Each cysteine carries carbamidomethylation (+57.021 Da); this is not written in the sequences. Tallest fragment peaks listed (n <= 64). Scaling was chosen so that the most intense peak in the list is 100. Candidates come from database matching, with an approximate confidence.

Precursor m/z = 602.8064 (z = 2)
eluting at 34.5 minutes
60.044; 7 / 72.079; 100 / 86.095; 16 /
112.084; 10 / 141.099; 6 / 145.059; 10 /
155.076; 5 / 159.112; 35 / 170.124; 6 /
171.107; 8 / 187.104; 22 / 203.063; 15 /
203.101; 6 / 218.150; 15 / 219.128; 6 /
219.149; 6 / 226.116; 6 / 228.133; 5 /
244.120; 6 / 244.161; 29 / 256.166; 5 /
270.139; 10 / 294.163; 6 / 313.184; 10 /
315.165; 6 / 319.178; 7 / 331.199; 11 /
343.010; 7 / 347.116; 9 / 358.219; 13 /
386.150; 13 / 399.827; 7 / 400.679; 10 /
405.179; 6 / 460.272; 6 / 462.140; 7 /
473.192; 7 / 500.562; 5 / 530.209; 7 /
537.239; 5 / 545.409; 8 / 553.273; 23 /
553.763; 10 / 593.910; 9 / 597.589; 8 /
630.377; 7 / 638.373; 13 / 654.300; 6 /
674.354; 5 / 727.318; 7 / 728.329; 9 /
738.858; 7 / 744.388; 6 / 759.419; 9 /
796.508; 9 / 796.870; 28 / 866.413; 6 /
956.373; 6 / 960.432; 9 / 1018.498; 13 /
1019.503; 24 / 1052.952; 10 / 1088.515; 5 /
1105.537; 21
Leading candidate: VSGSDEGLEIAK
Match confidence: 99%
Lower-ranked matches: none
Formula: C50H85N13O21
Backbone bonds with an ion: 6 of 11
Source protein: DEAD-box ATP-dependent RNA helicase 53 (L484_017721, W9T057)
Order taken from the database: G3-D5, G7-L8, E9-I10, A11-K12
Annotation:
ion	m/z
y2	218.150
y4	460.272
y6	630.377
y7	759.419
y10	1018.498
y11	1105.537
y11++	553.273
b2	187.104
b3-H2O	226.116
b8-H2O	727.318
a2	159.112
SGSD internal	347.116
S immonium	60.044
V immonium	72.079
L/I immonium	86.095

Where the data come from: Species: Morus alba. The sample: material: suspension culture cells; extract: total protein, phenol extraction, tryptic digest. Cleavage enzyme: trypsin. Precursors were fragmented using CID; instrument: 6550 iFunnel Q-TOF LC/MS.